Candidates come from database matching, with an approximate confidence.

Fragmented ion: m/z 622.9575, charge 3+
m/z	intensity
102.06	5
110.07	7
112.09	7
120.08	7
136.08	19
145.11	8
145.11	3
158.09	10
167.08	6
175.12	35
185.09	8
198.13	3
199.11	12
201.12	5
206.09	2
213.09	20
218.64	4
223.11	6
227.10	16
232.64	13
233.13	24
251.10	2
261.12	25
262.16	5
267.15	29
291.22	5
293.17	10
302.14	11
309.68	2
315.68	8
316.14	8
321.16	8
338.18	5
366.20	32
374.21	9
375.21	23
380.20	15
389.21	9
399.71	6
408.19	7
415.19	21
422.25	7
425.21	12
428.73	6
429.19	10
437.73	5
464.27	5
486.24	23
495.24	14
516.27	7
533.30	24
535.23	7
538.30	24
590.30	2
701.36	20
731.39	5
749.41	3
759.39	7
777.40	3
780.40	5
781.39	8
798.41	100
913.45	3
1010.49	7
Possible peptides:
1. [+144.1021]-YRS[+79.9663]PEPDPYLSYR: 99%
Modified residues: an iTRAQ 4-plex tag on the N-terminus and phosphorylation on S3
Share of listed intensity explained: 75%
Backbone bonds with an ion: 10 of 12
Protein's organism: Mus musculus
Neutral mass: 1865.851 Da
Residues whose order the peaks leave open: Y1-R2, P4-E5
Peaks accounted for: 175.12 (y1) | 338.18 (y2) | 425.21 (y3) | 538.30 (y4) | 701.36 (y5) | 798.41 (y6) | 399.71 (y6++) | 913.45 (y7) | 1010.49 (y8) | 464.27 (b2) | 232.64 (b2++) | 316.14 (b3++) | 429.19 (b5++) | 535.23 (b7++) | 158.09 (y1-NH3) | 321.16 (y2-NH3) | 408.19 (y3-NH3) | 780.40 (y6-H2O) | 781.39 (y6-NH3) | 533.30 (b3-H3PO4) | 267.15 (b3-H3PO4++) | 315.68 (b4-H3PO4++) | 759.39 (b5-H3PO4) | 380.20 (b5-H3PO4++) | 428.73 (b6-H3PO4++) | 486.24 (b7-H3PO4++) | 590.30 (parent-H3PO4+++) | 185.09 (PD-CO internal) | 199.11 (PE-CO internal) | 201.12 (LS internal) | 213.09 (PD internal) | 223.11 (SY-CO internal) | 227.10 (PE internal) | 233.13 (PY-CO internal) | 251.10 (SY internal) | 261.12 (PY internal) | 374.21 (PYL internal) | 102.06 (imm. E) | 112.09 (imm. R-NH3) | 136.08 (imm. Y) | 145.11 (intact tag)

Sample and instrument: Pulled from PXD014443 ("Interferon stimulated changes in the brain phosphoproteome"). Sample from Mus musculus. The sample: material: primary astrocytes; extract: singly phosphorylated peptides; fraction: 2. Protease for the digest: trypsin. Instrument = Q Exactive.